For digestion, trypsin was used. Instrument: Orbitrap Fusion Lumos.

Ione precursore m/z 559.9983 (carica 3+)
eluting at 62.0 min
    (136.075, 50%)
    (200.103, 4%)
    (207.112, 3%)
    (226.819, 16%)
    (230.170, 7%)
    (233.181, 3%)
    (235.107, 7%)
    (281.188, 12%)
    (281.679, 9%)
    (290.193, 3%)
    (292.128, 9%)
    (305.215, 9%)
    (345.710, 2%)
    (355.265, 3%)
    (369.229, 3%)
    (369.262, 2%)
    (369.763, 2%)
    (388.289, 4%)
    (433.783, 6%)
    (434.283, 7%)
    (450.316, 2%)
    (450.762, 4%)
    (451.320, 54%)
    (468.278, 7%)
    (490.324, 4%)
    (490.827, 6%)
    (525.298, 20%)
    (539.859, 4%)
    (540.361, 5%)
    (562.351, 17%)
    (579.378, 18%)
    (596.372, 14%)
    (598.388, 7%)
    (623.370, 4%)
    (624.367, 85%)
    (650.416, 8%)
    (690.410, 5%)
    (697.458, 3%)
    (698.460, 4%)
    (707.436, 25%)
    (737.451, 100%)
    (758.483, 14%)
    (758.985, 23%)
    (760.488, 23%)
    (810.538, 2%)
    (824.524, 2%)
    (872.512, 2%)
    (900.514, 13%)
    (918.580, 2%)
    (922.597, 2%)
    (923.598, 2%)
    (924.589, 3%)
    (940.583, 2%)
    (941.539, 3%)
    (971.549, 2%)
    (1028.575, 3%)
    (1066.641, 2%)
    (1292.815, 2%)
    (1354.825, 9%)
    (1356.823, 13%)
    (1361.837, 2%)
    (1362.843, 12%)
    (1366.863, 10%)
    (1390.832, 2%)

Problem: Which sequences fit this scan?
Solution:
1. [TMTpro]-YGVIYAGAQK[TMTpro] [high]

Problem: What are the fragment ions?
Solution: {"737.451": "b4", "624.367": "b3", "451.320": "y1", "136.075": "imm Y", "707.436": "y4", "525.298": "b2", "579.378": "y2", "562.351": "y2-NH3", "596.372": "a3", "900.514": "b5", "281.679": "y2-NH3²⁺", "305.215": "whole tag", "292.128": "int(YAG)", "650.416": "y3", "235.107": "int(YA)", "468.278": "b1", "690.410": "y4-NH3", "200.103": "int(AQ)", "1028.575": "b7", "207.112": "int(YA-CO)", "290.193": "y2²⁺", "941.539": "y6", "971.549": "b6", "345.710": "y4-NH3²⁺"}

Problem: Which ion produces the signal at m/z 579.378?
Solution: Assignment for m/z 579.378: y2, i.e. the last 2 residues (QK), charge 1+.

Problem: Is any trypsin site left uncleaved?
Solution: No.